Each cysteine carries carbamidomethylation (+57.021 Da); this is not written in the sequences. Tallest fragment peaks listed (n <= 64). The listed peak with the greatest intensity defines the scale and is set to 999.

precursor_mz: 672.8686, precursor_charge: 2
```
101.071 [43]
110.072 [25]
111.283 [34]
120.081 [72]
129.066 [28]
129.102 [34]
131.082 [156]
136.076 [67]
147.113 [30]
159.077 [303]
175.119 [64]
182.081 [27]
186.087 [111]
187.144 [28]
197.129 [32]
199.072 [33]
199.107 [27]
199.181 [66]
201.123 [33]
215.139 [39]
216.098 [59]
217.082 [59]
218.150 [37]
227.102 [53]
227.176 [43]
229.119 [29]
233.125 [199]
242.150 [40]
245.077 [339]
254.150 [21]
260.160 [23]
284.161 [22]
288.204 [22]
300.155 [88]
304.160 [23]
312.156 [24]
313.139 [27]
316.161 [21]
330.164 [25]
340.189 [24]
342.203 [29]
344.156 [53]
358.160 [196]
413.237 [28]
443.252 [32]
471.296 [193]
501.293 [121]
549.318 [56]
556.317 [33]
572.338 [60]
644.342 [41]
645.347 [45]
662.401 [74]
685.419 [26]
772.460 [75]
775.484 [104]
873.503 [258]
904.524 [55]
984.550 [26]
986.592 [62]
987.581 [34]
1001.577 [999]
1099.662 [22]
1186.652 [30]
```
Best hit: SAGQPELLNFIR, probability 99%
Modified residues: none
Mass error: +2.2 ppm
Intensity explained: 52%
Backbone bonds with an ion: 9 of 11
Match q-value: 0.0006
Precursor neutral mass: 1343.723 Da
Labelled peaks:
```
101.071 [43] [immonium Q]
110.072 [25] [?]
111.283 [34] [?]
120.081 [72] [immonium F]
129.066 [28] [internal-AG]
129.102 [34] [?]
131.082 [156] [a2]
136.076 [67] [?]
147.113 [30] [?]
159.077 [303] [b2]
175.119 [64] [y1]
182.081 [27] [?]
186.087 [111] [internal-GQ]
187.144 [28] [?]
197.129 [32] [?]
199.072 [33] [?]
199.107 [27] [internal-PE-28]
199.181 [66] [internal-LL-28]
201.123 [33] [?]
215.139 [39] [?]
216.098 [59] [b3]
217.082 [59] [?]
218.150 [37] [?]
227.102 [53] [internal-PE]
227.176 [43] [internal-LL]
229.119 [29] [?]
233.125 [199] [?]
242.150 [40] [?]
245.077 [339] [?]
254.150 [21] [?]
260.160 [23] [?]
284.161 [22] [?]
288.204 [22] [y2]
300.155 [88] [?]
304.160 [23] [?]
312.156 [24] [?]
313.139 [27] [?]
316.161 [21] [a4]
330.164 [25] [?]
340.189 [24] [internal-PEL]
342.203 [29] [?]
344.156 [53] [b4]
358.160 [196] [?]
413.237 [28] [?]
443.252 [32] [?]
471.296 [193] [?]
501.293 [121] [y8^2+]
549.318 [56] [y4]
556.317 [33] [y9-18^2+]
572.338 [60] [?]
644.342 [41] [?]
645.347 [45] [?]
662.401 [74] [y5]
685.419 [26] [?]
772.460 [75] [?]
775.484 [104] [y6]
873.503 [258] [?]
904.524 [55] [y7]
984.550 [26] [y8-17]
986.592 [62] [?]
987.581 [34] [?]
1001.577 [999] [y8]
1099.662 [22] [?]
1186.652 [30] [y10]
```

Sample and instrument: Protease used: trypsin. Method used for fragmentation: HCD.